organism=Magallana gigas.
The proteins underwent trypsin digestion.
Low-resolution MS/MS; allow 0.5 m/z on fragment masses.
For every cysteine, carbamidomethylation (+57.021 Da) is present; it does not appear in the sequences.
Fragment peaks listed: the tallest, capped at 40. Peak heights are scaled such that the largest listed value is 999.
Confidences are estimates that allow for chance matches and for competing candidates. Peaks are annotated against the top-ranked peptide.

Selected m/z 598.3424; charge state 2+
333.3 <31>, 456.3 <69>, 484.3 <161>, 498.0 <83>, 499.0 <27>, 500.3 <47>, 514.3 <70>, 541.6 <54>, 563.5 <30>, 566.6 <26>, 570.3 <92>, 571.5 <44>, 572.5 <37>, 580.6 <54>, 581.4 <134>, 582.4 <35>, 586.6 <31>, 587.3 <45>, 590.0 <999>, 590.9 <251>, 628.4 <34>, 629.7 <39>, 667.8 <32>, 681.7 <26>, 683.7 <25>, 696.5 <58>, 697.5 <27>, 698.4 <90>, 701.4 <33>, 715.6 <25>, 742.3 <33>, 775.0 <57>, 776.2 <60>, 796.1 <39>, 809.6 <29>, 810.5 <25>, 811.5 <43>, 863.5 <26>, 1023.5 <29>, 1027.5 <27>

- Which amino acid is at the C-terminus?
  K = lysine.

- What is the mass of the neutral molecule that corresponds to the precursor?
  Computed: 1194.670 Da. Method: (m/z − 1.00728) × 2.

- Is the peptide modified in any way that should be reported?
  No, nothing to report.

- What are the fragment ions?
  333.3 y3
498.0 y9++
500.3 b5
696.5 y6
697.5 y6 iso1
809.6 y7
863.5 b8

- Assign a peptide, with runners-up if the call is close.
  1. NSGQLHLLSVK (99%)